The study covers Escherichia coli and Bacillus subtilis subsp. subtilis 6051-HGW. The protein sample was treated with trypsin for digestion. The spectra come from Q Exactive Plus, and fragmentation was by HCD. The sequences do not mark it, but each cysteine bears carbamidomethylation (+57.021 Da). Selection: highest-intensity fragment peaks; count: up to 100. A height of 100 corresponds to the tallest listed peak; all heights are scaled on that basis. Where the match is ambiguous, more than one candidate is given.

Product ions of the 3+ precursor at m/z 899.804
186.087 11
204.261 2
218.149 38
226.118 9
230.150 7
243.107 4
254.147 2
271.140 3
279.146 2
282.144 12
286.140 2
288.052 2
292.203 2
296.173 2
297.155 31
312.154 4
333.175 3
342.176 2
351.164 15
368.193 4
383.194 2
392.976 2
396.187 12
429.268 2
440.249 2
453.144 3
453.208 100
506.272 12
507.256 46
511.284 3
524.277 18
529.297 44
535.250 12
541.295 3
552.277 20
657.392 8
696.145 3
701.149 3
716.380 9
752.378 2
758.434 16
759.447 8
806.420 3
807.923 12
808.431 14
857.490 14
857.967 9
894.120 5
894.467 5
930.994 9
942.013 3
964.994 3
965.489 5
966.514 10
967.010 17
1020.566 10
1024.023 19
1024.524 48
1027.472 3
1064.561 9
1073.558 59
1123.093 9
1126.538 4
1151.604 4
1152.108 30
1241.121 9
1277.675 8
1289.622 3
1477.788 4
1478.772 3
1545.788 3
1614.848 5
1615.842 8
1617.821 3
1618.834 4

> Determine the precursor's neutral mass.
Multiplying (m/z − 1.00728) by 3 gives a neutral mass of 2696.390 Da.

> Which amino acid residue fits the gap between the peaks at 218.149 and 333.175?
The separation is 115.026, consistent with aspartate (D) at residue mass 115.027.

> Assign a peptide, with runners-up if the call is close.
[Gln->pyro-Glu]-QVANGVVDAFVHTVEQYVTKPVDAK
Match confidence: 99%

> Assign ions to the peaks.
b5: 453.208
y19²⁺: 1073.558
y5: 529.297
y2: 218.149
b6: 552.277
y18²⁺: 1024.023
y17²⁺+i: 967.010
y7: 758.434
y14²⁺+i: 808.431
b4: 396.187
y14²⁺: 807.923
b3: 282.144
b6-NH3: 535.250
internal AN: 186.087
y9: 1020.566
y17²⁺: 966.514
y16²⁺: 930.994
y19-H2O²⁺: 1064.561
y20²⁺: 1123.093
y11: 1277.675
y14+i: 1615.842
y6: 657.392
internal TK: 230.150
y14: 1614.848
precursor-NH3³⁺: 894.120
y21²⁺: 1151.604
internal PVD: 312.154
a4: 368.193
y13: 1477.788
internal ANG: 243.107
internal NGV: 271.140
y5-H2O: 511.284
y3: 333.175
internal VDA: 286.140
internal VANG: 342.176
a3: 254.147
internal KPVD: 440.249
internal PVDA: 383.194

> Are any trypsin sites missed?
No missed sites.

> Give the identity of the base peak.
m/z 453.208 is due to b5, that is, the first 5 residues (QVANG), charge 1+.

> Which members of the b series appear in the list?
b3, b4, b5 and b6.